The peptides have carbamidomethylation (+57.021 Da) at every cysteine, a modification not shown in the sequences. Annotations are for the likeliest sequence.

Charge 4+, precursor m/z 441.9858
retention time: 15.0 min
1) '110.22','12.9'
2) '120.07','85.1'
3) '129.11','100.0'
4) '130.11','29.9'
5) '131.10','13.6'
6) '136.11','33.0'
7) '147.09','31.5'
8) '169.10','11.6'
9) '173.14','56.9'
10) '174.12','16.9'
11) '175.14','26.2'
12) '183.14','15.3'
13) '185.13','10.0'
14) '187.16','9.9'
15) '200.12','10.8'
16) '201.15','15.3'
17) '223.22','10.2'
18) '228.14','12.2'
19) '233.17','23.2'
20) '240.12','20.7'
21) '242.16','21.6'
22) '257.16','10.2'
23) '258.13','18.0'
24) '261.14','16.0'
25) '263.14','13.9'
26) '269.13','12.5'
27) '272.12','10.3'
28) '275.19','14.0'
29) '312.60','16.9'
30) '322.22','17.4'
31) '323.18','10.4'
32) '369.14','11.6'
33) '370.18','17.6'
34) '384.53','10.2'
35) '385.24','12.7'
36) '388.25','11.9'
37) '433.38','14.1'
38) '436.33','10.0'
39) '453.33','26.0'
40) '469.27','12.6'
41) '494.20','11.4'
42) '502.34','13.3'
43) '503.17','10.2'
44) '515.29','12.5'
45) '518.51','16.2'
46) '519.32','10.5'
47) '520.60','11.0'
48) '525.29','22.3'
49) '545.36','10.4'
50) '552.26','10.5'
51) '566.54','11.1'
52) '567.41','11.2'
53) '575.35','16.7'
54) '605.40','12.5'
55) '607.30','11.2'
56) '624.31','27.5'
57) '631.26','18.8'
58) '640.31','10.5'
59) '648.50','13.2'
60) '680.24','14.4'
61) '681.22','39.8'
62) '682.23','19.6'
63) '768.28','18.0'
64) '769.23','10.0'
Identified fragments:
- y1 +K, 147.09
- y2 +Q, 275.19
- y4 +QV, 502.34
- y5 +E, 631.26
- y6 +H, 768.28
- y7²⁺ +H, 453.33
- y9²⁺ +LM, 575.35
- b2 +LQ, 242.16
- b3 +Q, 370.18
- b4 +V, 469.27
- y1-H2O, 129.11
- y2-H2O, 257.16
- y2-NH3, 258.13
- imm F, 120.07
- y6 13C, 769.23
Peptide candidates:
1) LQQVFLMHHEQVQK, 99%
Backbone bonds with an ion: 10 of 13
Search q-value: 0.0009
Taxon: Drosophila melanogaster
Precursor neutral mass: 1763.914 Da

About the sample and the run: Organisms in this study: Drosophila melanogaster and Homo sapiens. Experimental condition: strain: S2. For digestion, trypsin was used. Instrument used: Orbitrap Fusion. Fragment tolerance: 0.5 m/z.